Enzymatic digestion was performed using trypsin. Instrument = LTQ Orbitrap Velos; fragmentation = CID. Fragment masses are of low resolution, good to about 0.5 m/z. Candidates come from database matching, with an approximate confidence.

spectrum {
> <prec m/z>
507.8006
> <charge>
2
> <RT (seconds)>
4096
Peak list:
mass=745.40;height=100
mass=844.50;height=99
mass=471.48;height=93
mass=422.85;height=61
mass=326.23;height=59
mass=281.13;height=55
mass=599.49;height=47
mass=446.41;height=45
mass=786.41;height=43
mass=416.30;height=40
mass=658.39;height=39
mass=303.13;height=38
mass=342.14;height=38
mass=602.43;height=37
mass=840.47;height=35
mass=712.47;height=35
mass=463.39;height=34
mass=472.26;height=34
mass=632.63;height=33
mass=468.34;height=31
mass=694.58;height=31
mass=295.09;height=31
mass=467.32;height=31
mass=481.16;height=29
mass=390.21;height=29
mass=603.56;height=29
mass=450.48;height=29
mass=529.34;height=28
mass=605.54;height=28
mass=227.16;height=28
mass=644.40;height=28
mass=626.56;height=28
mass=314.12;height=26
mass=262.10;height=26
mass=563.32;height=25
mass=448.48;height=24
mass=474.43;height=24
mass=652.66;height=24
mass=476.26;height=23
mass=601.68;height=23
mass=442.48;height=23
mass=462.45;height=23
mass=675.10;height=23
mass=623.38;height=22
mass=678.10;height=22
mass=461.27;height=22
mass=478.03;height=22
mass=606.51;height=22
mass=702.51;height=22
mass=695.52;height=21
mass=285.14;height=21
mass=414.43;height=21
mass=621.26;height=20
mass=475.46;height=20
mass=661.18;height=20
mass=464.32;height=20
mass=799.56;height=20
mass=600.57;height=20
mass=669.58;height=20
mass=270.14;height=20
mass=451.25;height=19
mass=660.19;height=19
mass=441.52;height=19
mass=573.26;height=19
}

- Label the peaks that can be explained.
  303.13	y2 +QR
416.30	y3 +L
529.34	y4 +I
658.39	y5 +E
745.40	y6 +S
844.50	y7 +V
422.85	y7++
270.14	b3 +AVV
599.49	b6 +SEI
712.47	b7 +L
840.47	b8 +Q
285.14	y2-H2O
600.57	b6 isotope

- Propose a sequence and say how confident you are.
  - AVVSEILQR (firm, 99%)

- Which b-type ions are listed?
  b3, b6, b7 and b8.

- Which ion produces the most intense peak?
  The peak at m/z 745.40 belongs to y6, i.e. the last 6 residues (SEILQR), charge 1+.

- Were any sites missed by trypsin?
  Count: 0.